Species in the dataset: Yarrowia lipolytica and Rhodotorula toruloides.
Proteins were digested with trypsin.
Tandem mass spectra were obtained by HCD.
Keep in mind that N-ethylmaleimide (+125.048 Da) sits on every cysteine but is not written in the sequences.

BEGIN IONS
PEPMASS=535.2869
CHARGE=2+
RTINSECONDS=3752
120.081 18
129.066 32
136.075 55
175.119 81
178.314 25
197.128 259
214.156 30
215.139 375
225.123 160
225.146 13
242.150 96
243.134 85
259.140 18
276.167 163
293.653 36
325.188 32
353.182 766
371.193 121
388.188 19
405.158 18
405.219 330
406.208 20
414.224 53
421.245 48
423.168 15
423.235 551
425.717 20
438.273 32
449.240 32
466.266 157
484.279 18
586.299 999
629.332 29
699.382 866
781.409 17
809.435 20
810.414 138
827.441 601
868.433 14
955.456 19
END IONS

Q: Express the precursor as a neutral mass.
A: Applying (m/z − 1.00728) × 2 yields 1068.559 Da.

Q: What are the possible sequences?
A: ELQLYFTR
Confidence: 99%

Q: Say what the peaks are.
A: 175.12 [y1], 276.17 [y2], 423.24 [y3], 586.30 [y4], 293.65 [y4++], 699.38 [y5], 827.44 [y6], 414.22 [y6++], 243.13 [b2], 371.19 [b3], 484.28 [b4], 259.14 [y2-NH3], 406.21 [y3-NH3], 809.44 [y6-H2O], 810.41 [y6-NH3], 225.12 [b2-H2O], 353.18 [b3-H2O], 466.27 [b4-H2O], 629.33 [b5-H2O], 215.14 [a2], 214.16 [LQ-CO internal], 242.15 [LQ internal], 120.08 [Imm-F], 136.08 [Imm-Y]

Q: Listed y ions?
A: y1, y2, y3, y4, y5 and y6.

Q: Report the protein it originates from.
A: TBP-associated factor 6 (RHTO0S_07e08306g, A0A061B0U2, Rhodotorula toruloides), residues 190 to 197; number of other genes with the same peptide: 3.